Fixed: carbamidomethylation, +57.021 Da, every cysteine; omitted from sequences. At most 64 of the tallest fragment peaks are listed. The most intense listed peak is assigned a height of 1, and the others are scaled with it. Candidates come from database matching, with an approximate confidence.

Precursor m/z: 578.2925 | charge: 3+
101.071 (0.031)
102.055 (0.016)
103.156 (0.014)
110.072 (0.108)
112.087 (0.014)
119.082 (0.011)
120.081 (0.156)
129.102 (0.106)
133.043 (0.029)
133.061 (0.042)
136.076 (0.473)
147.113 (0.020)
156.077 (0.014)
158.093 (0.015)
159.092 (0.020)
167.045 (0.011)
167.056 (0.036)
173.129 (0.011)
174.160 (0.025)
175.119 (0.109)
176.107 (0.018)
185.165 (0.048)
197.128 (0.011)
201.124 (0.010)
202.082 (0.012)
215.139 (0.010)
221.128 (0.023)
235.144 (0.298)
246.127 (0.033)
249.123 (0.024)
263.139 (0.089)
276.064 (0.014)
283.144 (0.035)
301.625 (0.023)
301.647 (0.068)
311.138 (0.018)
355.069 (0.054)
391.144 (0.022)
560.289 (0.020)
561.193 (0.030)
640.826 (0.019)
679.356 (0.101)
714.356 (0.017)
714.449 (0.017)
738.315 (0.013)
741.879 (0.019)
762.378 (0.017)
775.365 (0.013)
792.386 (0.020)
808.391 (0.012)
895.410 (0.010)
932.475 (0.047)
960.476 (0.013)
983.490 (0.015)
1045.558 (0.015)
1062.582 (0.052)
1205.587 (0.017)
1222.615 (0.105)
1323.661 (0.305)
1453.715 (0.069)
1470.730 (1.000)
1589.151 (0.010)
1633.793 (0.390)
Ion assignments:
175.119	y1 +R
679.356	y5
1062.582	y8 +INR
1222.615	y9 +C
1323.661	y10 +T
1470.730	y11 +F
1633.793	y12 +Y
263.139	b2 +VY
158.093	y1-NH3
283.144	y4-NH3²⁺
932.475	y7-NH3
1045.558	y8-NH3
1205.587	y9-NH3
1453.715	y11-NH3
808.391	y12-H2O²⁺
235.144	a2
221.128	FT-CO internal
249.123	FT internal
311.138	YF internal
112.087	immonium R-NH3
120.081	immonium F
133.043	immonium C(cam)
136.076	immonium Y
Peptide call: VYFTCINRPPFYR - 0.99
Modifications: only the fixed ones
Calculated mass: 1731.8555 Da
Error: +0.1 ppm
Explained intensity: 77%
Bond coverage: 7 of 12
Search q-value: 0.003
Taxon: Xenopus laevis
Order not fixed by the main ion series: I6-R8, P9-Y12

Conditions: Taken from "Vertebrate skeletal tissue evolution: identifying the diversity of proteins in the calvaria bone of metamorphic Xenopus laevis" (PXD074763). Species: Xenopus laevis. The study characterises the protein composition of calvaria (frontoparietal) bone from metamorphic Xenopus laevis tadpoles, to compare variation between sister proteins produced by gene duplication. Bone matrix proteins were extracted sequentially with guanidine (E1) and then EDTA (E2) and analysed by shotgun proteomics. Conditions of this sample: material: calvaria bone (frontoparietal); time: stage NF60 (metamorphic tadpole). The digesting enzyme was trypsin. The instrument used was Q Exactive HF-X. These are deconvoluted peaks, so an ion of higher charge, the precursor included, can appear at its 1+ m/z.